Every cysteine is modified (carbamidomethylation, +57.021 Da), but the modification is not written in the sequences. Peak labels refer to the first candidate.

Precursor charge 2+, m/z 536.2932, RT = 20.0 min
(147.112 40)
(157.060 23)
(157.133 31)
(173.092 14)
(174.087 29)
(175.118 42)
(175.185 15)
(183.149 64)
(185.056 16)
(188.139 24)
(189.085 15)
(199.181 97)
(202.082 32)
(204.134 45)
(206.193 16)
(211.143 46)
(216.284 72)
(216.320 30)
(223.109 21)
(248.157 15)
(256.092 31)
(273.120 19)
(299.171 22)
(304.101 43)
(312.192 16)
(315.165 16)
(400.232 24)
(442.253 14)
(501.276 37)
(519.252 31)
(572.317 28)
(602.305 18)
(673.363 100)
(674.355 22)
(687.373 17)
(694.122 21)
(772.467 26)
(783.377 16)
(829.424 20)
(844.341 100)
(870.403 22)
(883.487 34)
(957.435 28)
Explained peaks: [(175.118, "y1+ +R"), (400.232, "y4+ +PGA"), (501.276, "y5+ +T"), (572.317, "y6+ +A"), (673.363, "y7+ +T"), (883.487, "y9+ +PL"), (442.253, "y9++"), (189.085, "b2+ +ST"), (312.192, "int TPL")]
Top candidate: STPLTATPGAR
Match confidence: very high, 99%
Chemical formula: C45H78N14O16
Mass error: -0.2 ppm
Matched intensity: 22%
Protein match: Vesicle transport through interaction with t-SNAREs homolog 1B (VTI1B, Q2KIU0)
Protein's organism: Bos taurus

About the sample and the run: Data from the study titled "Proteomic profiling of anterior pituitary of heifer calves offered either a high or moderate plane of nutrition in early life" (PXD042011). Taxon: Bos taurus. Frozen pituitary tissue was bead-homogenised and the protein extracted, then digested with the PreOmics iST kit. Label-free LC-MS/MS used an M-Class UPLC coupled to a Q Exactive HF-X in random order. Proteins were quantified with MaxQuant. Recorded for this sample: material: anterior pituitary; time: 21 weeks of age. Digestion of the proteins employed trypsin. Fragmentation technique: HCD.